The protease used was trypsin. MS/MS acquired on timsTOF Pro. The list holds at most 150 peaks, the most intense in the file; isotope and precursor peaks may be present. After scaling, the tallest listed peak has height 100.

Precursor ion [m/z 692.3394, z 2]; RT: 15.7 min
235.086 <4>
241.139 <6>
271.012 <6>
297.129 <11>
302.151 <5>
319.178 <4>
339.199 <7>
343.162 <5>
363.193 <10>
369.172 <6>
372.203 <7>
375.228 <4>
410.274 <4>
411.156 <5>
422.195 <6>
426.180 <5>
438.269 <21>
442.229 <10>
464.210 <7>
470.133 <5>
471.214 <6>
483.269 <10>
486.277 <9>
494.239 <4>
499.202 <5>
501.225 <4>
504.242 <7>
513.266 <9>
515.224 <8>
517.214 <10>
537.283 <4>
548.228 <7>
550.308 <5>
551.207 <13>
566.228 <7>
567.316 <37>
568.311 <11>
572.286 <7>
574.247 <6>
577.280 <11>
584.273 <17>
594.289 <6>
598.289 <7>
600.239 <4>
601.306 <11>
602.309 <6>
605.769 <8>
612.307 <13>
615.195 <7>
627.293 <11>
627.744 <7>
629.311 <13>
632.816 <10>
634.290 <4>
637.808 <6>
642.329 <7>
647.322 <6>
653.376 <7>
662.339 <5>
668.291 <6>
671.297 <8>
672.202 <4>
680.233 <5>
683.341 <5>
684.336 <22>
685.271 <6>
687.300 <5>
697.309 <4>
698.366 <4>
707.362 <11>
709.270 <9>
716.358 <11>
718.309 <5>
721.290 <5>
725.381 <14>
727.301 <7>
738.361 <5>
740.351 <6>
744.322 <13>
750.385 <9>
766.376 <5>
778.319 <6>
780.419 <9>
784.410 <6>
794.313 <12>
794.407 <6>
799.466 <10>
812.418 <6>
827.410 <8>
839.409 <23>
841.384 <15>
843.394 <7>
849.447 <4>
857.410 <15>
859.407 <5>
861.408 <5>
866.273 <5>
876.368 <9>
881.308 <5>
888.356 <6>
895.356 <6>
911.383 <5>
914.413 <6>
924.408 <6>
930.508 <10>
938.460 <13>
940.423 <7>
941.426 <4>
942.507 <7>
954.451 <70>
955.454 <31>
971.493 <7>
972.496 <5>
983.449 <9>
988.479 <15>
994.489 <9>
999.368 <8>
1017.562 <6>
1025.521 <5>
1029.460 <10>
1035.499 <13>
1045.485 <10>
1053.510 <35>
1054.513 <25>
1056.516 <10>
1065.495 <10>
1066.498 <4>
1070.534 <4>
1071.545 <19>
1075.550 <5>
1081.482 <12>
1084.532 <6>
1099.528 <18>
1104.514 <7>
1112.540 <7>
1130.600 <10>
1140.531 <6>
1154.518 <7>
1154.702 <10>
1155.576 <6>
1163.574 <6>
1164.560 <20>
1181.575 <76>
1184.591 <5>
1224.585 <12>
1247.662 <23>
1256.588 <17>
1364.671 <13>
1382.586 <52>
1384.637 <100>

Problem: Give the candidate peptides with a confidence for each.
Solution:
#1 LPQVEGTGGDVQPS, 0.98

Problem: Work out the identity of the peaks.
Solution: 1045.485 y(11), 339.199 b(3), 438.269 b(4), 567.316 b(5), 725.381 b(7), 839.409 b(9), 954.451 b(10), 1053.510 b(11), 1181.575 b(12), 584.273 y(6)-H2O, 707.362 b(7)-H2O, 1035.499 b(11)-H2O, 1163.574 b(12)-H2O, 1164.560 b(12)-NH3, 410.274 a(4), 1025.521 a(11), 683.341 precursor-H2O++, 343.162 int DVQ, 955.454 b(10) isotope, 1054.513 b(11) isotope